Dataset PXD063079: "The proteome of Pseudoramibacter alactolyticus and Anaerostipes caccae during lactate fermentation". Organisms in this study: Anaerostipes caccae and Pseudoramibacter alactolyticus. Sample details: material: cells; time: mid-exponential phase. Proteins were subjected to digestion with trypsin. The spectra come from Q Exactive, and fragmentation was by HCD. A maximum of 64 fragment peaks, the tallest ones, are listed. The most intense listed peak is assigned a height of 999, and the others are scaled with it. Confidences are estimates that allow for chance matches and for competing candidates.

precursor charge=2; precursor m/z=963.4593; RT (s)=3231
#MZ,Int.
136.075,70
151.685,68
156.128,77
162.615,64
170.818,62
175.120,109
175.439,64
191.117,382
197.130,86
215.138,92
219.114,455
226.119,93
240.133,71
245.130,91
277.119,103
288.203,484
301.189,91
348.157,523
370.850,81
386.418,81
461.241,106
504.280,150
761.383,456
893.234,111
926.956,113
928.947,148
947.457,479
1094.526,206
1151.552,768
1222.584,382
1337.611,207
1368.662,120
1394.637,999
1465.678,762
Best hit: AFELAGDAGFWGAETDIR - 99%
Chemical formula: C87H124N22O28
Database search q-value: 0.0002
Species: Anaerostipes caccae
Residues the ladder does not order: A1-F2, G12-E14, T15-D16
Peak annotations:
mz,ion
175.120,y1
191.117,a2
219.114,b2
277.119,int(FE)
288.203,y2
348.157,b3
461.241,b4
504.280,y4
761.383,y7
947.457,y8
1094.526,y9
1151.552,y10
1222.584,y11
1337.611,y12
1394.637,y13
1465.678,y14